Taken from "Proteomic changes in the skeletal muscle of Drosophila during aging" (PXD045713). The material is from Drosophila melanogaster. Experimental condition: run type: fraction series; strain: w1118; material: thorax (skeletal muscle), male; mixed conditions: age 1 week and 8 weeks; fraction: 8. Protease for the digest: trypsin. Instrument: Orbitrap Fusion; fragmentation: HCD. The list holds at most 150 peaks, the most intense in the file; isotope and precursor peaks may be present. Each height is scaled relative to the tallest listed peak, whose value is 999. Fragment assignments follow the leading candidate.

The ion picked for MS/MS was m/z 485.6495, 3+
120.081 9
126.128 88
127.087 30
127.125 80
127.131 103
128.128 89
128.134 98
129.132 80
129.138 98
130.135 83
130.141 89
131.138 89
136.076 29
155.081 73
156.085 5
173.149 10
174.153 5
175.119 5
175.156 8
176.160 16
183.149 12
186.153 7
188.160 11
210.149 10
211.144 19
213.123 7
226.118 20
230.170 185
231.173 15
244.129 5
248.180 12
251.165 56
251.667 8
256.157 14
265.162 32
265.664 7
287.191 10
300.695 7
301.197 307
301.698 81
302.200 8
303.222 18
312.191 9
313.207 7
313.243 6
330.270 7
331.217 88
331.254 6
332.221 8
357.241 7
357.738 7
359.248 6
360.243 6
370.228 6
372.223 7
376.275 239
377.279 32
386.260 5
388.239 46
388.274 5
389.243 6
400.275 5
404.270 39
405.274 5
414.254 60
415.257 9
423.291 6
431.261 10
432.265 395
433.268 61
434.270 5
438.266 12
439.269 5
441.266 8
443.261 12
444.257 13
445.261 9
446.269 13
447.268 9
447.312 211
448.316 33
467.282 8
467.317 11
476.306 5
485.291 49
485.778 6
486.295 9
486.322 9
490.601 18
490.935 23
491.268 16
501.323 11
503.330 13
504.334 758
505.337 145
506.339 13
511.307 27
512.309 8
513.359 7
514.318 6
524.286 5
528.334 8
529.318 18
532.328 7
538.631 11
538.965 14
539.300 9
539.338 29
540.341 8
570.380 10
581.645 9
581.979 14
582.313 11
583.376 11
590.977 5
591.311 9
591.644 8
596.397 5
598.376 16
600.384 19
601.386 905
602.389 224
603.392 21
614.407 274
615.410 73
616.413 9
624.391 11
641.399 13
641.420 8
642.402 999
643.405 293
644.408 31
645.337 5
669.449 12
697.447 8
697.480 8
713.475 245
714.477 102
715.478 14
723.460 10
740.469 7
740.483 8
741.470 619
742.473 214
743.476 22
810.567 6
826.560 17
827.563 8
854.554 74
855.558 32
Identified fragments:
376.275	y1 +K(+229.16)
447.312	y2 +A
504.334	y3 +G
601.386	y4 +P
301.197	y4 2+
331.217	b1 +(+229.16)-T
432.265	b2 +T
529.318	b3 +P
642.402	b4 +L
741.470	b5 +V
854.554	b6 +L
359.248	y1-NH3
486.322	y3-H2O
583.376	y4-H2O
697.447	y5-NH3
414.254	b2-H2O
511.307	b3-H2O
624.391	b4-H2O
723.460	b5-H2O
303.222	a1
404.270	a2
501.323	a3
614.407	a4
713.475	a5
826.560	a6
127.087	int. PG-CO
155.081	int. PG
183.149	int. PL-CO
211.144	int. PL
226.118	int. PGA
312.191	int. TPL
230.170	tag ion
126.128	reporter
127.125	reporter
127.131	reporter
128.128	reporter
128.134	reporter
129.132	reporter
129.138	reporter
130.135	reporter
130.141	reporter
131.138	reporter
156.085	int. PG 13C
231.173	tag ion 13C
301.698	y4 2+ 13C
302.200	y4 2+ 13C2
332.221	b1 13C
377.279	y1 13C
405.274	a2 13C
415.257	b2-H2O 13C
433.268	b2 13C
434.270	b2 13C2
448.316	y2 13C
505.337	y3 13C
506.339	y3 13C2
512.309	b3-H2O 13C
602.389	y4 13C
603.392	y4 13C2
615.410	a4 13C
616.413	a4 13C2
643.405	b4 13C
644.408	b4 13C2
714.477	a5 13C
715.478	a5 13C2
742.473	b5 13C
743.476	b5 13C2
827.563	a6 13C
855.558	b6 13C
Match: (+229.16)-TTPLVLPGAK(+229.16), probability 99%
Modified residues: a TMT 6/10/11-plex tag on the N-terminus and a TMT 6/10/11-plex tag on K10
Chemical formula: C62[13C]8H121N13[15N]2O17
Mass error: -0.5 ppm
Matched intensity: 90%
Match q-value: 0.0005
Order not fixed by the main ion series: none